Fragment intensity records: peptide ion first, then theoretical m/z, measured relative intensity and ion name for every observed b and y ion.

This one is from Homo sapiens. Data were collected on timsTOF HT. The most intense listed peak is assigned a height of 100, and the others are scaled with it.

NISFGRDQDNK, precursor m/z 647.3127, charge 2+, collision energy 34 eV
619.268 100 y5+,
832.391 82 y7+,
979.459 70 y8+,
1033.470 55 b9+,
1066.491 42 y9+,
1147.513 34 b10+

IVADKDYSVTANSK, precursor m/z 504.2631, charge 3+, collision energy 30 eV
234.145 60 y2+,
348.188 100 y3+,
399.224 21 b4+,
419.225 41 y4+,
435.222 57 y8++,
520.273 69 y5+,
556.783 67 y10++,
614.296 40 y11++,
619.341 41 y6+,
639.322 33 b12++,
649.815 65 y12++,
699.349 52 y13++,
706.373 36 y7+,
869.436 39 y8+,
892.441 38 b8+,
984.463 51 y9+,
1227.585 23 y11+

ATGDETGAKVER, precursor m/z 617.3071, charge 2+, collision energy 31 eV
403.230 100 y3+,
575.231 82 b6+,
659.383 50 y6+,
703.289 83 b8+,
760.431 25 y7+,
831.384 55 b9+,
889.474 45 y8+,
1059.495 40 b11+,
1061.522 71 y10+

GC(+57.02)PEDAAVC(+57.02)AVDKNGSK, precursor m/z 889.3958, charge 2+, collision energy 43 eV
444.155 100 b4+,
533.304 98 y5+,
630.219 40 b6+,
648.331 25 y6+,
701.256 62 b7+,
747.400 63 y7+,
978.467 34 y9+,
1031.392 59 b10+,
1219.610 25 y12+

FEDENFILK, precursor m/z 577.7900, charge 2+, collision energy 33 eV
260.197 100 y2+,
277.118 82 b2+,
373.281 38 y3+,
392.145 27 b3+,
520.349 53 y4+,
521.188 21 b4+,
634.392 34 y5+,
635.231 23 b5+,
763.435 28 y6+,
782.299 41 b6+,
878.462 32 y7+,
895.383 35 b7+,
1007.504 32 y8+,
1008.467 30 b8+

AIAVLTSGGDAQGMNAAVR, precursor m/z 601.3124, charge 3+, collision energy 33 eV
256.166 35 b3+,
416.262 67 y4+,
459.235 33 y9++,
468.318 35 b5+,
530.305 42 y5+,
545.259 100 y11++,
573.770 61 y12++,
661.345 21 y6+,
718.366 43 y7+,
846.425 94 y8+,
885.468 34 b10+,
917.462 29 y9+,
1146.532 29 y12+,
1334.612 33 y14+

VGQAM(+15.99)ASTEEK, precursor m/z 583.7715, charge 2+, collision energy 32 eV
285.156 28 b3+,
506.246 100 y4+,
593.278 38 y5+,
664.315 47 y6+,
811.350 99 y7+,
882.387 76 y8+

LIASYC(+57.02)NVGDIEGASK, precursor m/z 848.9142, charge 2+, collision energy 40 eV
305.182 74 y3+,
362.203 76 y4+,
385.245 99 b4+,
491.246 57 y5+,
604.330 80 y6+,
708.339 77 b6+,
719.357 41 y7+,
776.378 97 y8+,
875.447 45 y9+,
921.450 58 b8+,
989.490 85 y10+,
1149.521 84 y11+,
1335.625 41 b12+,
1399.616 100 y13+

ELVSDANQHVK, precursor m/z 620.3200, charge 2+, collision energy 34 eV
243.134 95 b2+,
615.298 48 b6+,
625.342 100 y5+,
696.379 53 y6+,
811.406 75 y7+,
898.438 65 y8+,
994.459 35 b9+,
997.506 46 y9+

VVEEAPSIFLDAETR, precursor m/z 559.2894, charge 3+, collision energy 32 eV
457.229 31 b4+,
476.246 100 y4+,
591.273 76 y5+,
704.357 23 y6+,
851.426 57 y7+

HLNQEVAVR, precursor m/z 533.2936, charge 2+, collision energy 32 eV
251.150 67 b2+,
345.224 100 y3+,
444.293 33 y4+,
573.336 33 y5+,
701.394 42 y6+,
792.400 29 b7+,
815.437 24 y7+,
928.521 53 y8+

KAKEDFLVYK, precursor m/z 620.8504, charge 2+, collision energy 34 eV
310.176 64 y2+,
328.234 59 b3+,
409.245 100 y3+,
522.329 97 y4+,
572.304 74 b5+,
832.456 36 b7+,
913.467 79 y7+,
931.525 74 b8+,
1041.562 31 y8+,
1094.588 22 b9+,
1112.599 40 y9+

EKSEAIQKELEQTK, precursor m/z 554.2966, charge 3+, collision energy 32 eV
345.177 26 b3+,
376.219 43 y3+,
502.275 72 y8++,
505.262 84 y4+,
522.272 24 b9++,
545.257 40 b5+,
558.817 100 y9++,
594.335 28 y10++,
618.346 23 y5+,
658.341 39 b6+,
658.856 35 y11++,
702.372 34 y12++,
747.388 27 y6+,
757.888 32 b13++,
786.399 30 b7+,
875.483 22 y7+,
914.494 18 b8+,
1187.663 56 y10+